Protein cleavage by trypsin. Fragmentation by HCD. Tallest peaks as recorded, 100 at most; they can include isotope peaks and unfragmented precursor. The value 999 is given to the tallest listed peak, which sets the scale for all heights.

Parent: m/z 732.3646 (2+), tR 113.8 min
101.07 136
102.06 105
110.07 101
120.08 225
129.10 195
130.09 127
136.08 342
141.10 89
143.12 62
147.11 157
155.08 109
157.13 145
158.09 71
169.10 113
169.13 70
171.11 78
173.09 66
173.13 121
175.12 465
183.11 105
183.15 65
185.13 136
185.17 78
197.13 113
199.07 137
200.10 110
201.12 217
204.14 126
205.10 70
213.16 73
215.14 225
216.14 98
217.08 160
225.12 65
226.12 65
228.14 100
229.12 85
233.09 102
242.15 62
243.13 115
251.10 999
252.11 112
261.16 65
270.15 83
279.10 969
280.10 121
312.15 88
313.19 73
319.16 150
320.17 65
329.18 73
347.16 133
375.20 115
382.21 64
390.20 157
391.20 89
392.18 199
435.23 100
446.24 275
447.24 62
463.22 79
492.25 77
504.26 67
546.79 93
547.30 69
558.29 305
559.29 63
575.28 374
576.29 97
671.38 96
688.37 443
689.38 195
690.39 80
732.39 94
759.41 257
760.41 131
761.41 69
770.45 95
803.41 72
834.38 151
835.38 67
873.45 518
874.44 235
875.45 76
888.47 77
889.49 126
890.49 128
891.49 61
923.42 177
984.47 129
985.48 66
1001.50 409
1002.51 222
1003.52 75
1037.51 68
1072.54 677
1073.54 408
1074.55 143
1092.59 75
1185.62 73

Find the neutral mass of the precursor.
1462.715 Da = 2 × (m/z − 1.00728).

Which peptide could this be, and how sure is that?
1. N[Deamidated]YIAQNAIEAAER	99%

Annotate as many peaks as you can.
175.12 (y1) | 375.20 (y3) | 446.24 (y4) | 575.28 (y5) | 688.37 (y6) | 759.41 (y7) | 873.45 (y8) | 1001.50 (y9) | 1072.54 (y10) | 1185.62 (y11) | 279.10 (b2) | 392.18 (b3) | 463.22 (b4) | 158.09 (y1-NH3) | 984.47 (y9-NH3) | 492.25 (y9-H2O 2+) | 251.10 (a2) | 435.23 (a4) | 157.13 (internal-IA-CO) | 185.13 (internal-IA) | 200.10 (internal-AQ) | 215.14 (internal-IE-CO) | 225.12 (internal-IE-H2O) | 243.13 (internal-IE) | 313.19 (internal-IAQ) | 101.07 (imm Q) | 102.06 (imm E) | 136.08 (imm Y) | 252.11 (a2 M+1) | 280.10 (b2 M+1) | 447.24 (y4 M+1) | 576.29 (y5 M+1) | 689.38 (y6 M+1) | 760.41 (y7 M+1) | 761.41 (y7 M+2) | 874.44 (y8 M+1) | 875.45 (y8 M+2) | 985.48 (y9-NH3 M+1) | 1002.51 (y9 M+1) | 1073.54 (y10 M+1) | 1074.55 (y10 M+2)

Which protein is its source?
Protein adenylyltransferase SelO, mitochondrial (SELENOO, Q9BVL4), residues 598 to 610.